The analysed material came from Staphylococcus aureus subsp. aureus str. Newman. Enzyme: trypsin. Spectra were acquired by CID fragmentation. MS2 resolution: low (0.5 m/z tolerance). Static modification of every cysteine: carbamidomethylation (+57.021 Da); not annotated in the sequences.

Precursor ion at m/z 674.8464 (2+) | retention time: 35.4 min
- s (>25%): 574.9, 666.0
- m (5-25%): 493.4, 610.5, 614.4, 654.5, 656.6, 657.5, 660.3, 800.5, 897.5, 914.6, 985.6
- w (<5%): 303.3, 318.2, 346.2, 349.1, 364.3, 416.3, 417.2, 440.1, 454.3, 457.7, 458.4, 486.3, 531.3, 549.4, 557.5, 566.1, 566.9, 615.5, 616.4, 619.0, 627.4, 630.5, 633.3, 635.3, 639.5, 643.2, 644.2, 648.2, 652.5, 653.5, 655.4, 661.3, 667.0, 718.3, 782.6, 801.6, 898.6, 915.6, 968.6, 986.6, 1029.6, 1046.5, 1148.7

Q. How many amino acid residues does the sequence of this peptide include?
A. 12 residues.

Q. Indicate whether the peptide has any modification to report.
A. None to report.

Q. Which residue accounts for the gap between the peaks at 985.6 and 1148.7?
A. Gap of 163.1 observed, consistent with residue mass 163.1 for tyrosine (Y).

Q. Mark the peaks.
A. 416.3 [y3], 614.4 [y5], 800.5 [y7], 914.6 [y8], 457.7 [y8++], 985.6 [y9], 493.4 [y9++], 1148.7 [y10], 574.9 [y10++], 610.5 [y11++], 364.3 [b3], 653.5 [y6-H2O], 654.5 [y6-NH3], 897.5 [y8-NH3], 968.6 [y9-NH3], 346.2 [b3-H2O], 417.2 [b4-H2O], 660.3 [b6-H2O], 666.0 [precursor-H2O++], 615.5 [y5 M+1], 655.4 [y6-NH3 M+1], 801.6 [y7 M+1], 898.6 [y8-NH3 M+1], 986.6 [y9 M+1]

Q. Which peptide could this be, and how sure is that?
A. EAYANEGPTLKR
How sure: 99%

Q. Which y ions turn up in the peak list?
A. y3, y5, y7, y8, y9, y10 and y11.